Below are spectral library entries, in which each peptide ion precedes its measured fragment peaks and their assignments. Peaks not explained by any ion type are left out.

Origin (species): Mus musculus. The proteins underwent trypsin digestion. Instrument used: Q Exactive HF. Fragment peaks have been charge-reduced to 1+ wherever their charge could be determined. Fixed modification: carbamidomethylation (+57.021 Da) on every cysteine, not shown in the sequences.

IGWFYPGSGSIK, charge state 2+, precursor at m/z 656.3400
(120.0806,15) = immonium F
(130.0863,3) = y1-17
(136.0756,11) = immonium Y
(147.1125,4) = y1
(159.0914,100) = immonium W
(171.1126,4) = b2
(173.1281,4) = internal-SI-28
(183.1139,3) = internal-SI-18
(201.1226,3) = internal-SI
(244.1080,23) = internal-GW
(299.1364,3) = internal-PGSG
(306.1591,9) = internal-WF-28
(334.1535,10) = internal-WF
(357.1917,18) = b3
(386.1668,6) = internal-PGSGS
(391.1753,9) = internal-GWF
(404.2506,4) = y4
(491.2835,3) = y5
(499.2502,3) = internal-PGSGSI
(504.2570,4) = b4
(548.3035,5) = y6
(627.3422,8) = y7-18
(645.3555,77) = y7
(790.4163,4) = y8-18
(808.4207,21) = y8
(955.4923,13) = y9
P(correct): 0.99

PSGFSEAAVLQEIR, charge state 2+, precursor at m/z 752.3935
(120.0805,100) = immonium F
(145.0606,7) = internal-SG
(157.0971,28) = a2
(167.0814,10) = b2-18
(175.1180,21) = y1
(185.0924,25) = b2
(207.1128,21) = internal-FS-28
(217.0800,7) = internal-SE
(217.0983,7) = internal-FS-18
(224.1034,25) = b3-18
(235.1067,18) = internal-FS
(242.1133,28) = b3
(242.1485,7) = internal-LQ
(274.1171,14) = internal-SGF-18
(288.1188,7) = internal-SEA
(288.2020,24) = y2
(292.1288,9) = internal-SGF
(361.1868,41) = a4
(389.1798,12) = b4
(417.2427,9) = y3
(545.3023,10) = y4
(658.3887,26) = y5
(757.4584,18) = y6
(828.4886,41) = y7
(899.5271,50) = y8
(1028.5660,21) = y9
(1115.6003,52) = y10
P(correct): 0.99

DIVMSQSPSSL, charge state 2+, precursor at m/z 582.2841
(84.0442,6) = immonium Q-17
(86.0962,75) = immonium L/I
(101.0708,9) = immonium Q
(104.0526,4) = immonium M
(132.1016,21) = y1
(201.1229,100) = a2
(219.1326,18) = y2
(229.1175,68) = b2
(254.1121,9) = internal-SPS-18
(272.1233,7) = internal-SPS
(306.1654,4) = y3
(328.1855,29) = b3
(347.1378,4) = internal-MSQ
(385.2087,4) = y4-18
(403.2174,22) = y4
(434.1678,6) = internal-MSQS
(490.2476,9) = y5
P(correct): 0.99